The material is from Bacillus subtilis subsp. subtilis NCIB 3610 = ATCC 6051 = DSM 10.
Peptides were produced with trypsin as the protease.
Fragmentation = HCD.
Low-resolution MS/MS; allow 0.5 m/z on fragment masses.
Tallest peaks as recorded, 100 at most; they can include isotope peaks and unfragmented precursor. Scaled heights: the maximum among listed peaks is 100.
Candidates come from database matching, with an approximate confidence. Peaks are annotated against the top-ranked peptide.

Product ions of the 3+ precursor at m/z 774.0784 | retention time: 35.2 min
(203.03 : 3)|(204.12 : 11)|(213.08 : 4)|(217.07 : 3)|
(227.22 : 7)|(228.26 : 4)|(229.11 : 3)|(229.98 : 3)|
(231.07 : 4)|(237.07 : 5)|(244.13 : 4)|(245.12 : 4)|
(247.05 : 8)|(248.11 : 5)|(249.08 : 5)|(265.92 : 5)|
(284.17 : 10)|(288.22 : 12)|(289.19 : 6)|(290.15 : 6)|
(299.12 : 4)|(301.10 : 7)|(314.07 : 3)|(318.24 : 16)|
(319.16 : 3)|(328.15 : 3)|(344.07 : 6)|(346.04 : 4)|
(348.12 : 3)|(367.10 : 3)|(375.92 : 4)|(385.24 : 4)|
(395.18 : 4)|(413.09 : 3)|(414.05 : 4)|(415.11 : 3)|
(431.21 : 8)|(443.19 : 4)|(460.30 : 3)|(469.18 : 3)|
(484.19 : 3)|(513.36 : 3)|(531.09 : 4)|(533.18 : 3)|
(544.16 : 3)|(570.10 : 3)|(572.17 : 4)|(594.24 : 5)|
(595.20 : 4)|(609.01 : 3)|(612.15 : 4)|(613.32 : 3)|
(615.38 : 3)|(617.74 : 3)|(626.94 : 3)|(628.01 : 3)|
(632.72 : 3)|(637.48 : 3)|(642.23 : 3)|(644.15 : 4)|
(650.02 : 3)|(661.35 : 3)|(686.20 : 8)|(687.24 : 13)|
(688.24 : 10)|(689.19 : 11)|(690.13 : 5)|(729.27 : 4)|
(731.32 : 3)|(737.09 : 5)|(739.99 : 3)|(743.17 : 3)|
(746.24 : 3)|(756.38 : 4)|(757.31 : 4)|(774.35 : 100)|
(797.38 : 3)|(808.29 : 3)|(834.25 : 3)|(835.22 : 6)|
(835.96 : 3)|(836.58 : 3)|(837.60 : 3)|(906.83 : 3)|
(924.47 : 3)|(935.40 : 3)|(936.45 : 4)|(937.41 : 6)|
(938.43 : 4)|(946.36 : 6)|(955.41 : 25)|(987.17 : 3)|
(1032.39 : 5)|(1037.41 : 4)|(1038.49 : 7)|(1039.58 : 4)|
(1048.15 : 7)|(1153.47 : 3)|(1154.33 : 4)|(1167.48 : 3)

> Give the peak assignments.
204.12  y2
227.22  b2
284.17  b3
301.10  y3-NH3
318.24  y3
431.21  y4
594.24  y5
955.41  y17++
1038.49  y9
1039.58  y9 13C

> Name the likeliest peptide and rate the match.
LIGKPGETVQMKDDTLYINGK, high

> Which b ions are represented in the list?
b2 and b3.

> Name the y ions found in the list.
y2, y3, y4, y5, y9 and y17.

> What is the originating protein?
Signal peptidase I T (sipT, P71013), residues 95 to 115.